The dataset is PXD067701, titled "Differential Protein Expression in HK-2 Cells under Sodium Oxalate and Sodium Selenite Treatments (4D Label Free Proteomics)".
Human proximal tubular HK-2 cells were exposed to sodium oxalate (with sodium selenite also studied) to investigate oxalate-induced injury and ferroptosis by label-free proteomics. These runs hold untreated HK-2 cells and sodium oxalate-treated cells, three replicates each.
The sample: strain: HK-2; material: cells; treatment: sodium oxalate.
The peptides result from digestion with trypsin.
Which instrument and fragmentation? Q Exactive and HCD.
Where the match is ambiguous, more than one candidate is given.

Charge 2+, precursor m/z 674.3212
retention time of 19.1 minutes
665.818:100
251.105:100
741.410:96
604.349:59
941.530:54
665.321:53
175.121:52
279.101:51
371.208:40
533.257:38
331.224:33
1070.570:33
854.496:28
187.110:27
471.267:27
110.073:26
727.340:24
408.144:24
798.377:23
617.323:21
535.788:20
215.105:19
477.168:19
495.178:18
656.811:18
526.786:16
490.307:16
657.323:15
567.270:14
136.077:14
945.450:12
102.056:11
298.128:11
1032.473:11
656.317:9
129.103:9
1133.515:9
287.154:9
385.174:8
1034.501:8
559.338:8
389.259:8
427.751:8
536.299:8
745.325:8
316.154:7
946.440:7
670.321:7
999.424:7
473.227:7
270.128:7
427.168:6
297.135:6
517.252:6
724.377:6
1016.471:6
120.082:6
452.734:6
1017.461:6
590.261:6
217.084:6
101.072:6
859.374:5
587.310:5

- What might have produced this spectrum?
  DVTSFAGHPC(cam)TR (prob. 99%)

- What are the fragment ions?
  y1+ at 175.121, y4+ at 533.257, y5+ at 670.321, y6+ at 727.340, y7+ at 798.377, y8+ at 945.450, y8++ at 473.227, y9+ at 1032.473, y10++ at 567.270, b2+ at 215.105, b3+ at 316.154, b4-H2O+ at 385.174, a2+ at 187.110, imm H at 110.073, imm F at 120.082

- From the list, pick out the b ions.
  b2 and b3.

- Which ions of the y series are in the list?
  y1, y4, y5, y6, y7, y8, y9 and y10.